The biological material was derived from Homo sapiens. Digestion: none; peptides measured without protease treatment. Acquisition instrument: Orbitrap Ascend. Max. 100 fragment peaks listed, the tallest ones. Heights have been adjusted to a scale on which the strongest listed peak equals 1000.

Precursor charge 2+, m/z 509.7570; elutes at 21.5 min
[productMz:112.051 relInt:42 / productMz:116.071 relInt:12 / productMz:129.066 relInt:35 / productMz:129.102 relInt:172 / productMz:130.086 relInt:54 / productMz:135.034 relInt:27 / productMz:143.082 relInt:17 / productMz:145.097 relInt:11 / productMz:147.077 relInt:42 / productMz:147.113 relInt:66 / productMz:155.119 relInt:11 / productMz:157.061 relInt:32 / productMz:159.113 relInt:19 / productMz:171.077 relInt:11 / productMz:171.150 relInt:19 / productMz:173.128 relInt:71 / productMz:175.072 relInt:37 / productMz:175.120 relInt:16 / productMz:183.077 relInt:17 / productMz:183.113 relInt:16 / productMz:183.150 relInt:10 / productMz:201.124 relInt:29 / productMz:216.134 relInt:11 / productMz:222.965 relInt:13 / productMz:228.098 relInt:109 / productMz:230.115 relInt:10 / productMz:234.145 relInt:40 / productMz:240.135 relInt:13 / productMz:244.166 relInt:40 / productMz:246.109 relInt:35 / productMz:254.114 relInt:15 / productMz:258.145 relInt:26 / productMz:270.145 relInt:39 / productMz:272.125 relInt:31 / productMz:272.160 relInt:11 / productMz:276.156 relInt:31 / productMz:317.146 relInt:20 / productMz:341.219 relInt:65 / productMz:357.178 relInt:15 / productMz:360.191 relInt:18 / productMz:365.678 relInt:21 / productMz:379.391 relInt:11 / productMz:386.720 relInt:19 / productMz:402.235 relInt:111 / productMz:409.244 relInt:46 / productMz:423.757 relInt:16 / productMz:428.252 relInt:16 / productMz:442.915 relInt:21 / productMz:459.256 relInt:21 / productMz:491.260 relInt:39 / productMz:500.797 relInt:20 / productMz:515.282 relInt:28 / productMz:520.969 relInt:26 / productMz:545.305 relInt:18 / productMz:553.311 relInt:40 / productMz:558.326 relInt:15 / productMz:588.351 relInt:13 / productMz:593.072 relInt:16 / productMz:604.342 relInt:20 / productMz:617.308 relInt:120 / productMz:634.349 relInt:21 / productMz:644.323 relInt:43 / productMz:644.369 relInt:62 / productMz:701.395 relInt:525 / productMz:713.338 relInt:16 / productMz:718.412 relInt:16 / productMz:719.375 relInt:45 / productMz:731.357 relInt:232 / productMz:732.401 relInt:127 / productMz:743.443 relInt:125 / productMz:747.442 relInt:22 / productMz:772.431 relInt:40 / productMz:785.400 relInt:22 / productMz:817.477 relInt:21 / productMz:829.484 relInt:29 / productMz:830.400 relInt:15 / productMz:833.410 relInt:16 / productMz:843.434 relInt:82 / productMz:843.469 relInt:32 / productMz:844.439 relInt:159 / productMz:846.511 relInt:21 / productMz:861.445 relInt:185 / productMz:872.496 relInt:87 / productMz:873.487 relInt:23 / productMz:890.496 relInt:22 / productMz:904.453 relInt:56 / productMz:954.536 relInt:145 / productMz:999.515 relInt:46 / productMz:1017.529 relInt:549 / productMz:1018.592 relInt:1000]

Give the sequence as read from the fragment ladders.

Precursor (2+) at m/z 509.7570: neutral mass 1017.499 Da.

From the C-terminus, the y series, with water plus one proton (19.018) as its origin:
y1 147.113: +128.095 = K
y2 244.166: +97.053 = P
y3 341.219: +97.053 = P
y4 428.252: +87.033 = S
y5 515.282: +87.030 = S
y6 644.323: +129.041 = E
y7 731.357: +87.034 = S
y8 844.439: +113.082 = L/I
Difference between MH+ and the last y ion: 174.07 = a gap consistent with S + S

From these steps alone: {174.07}LSESSPPK. L = Leu or Ile.

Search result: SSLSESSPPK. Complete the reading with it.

- SS: calculated 174.064, observed 174.07
The whole peptide comes to 1017.498 Da, against 1017.499 measured.

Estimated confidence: secure
Peak assignments: y7 731.357; y1-H2O 129.102; y8 844.439; y1 147.113; y3 341.219; y1-NH3 130.086; y6 644.323; a2 147.077; y2 244.166; b3-H2O 270.145; b2 175.072; b2-H2O 157.061; y5 515.282; y5(2+) 258.145; y4 428.252; b4-H2O 357.178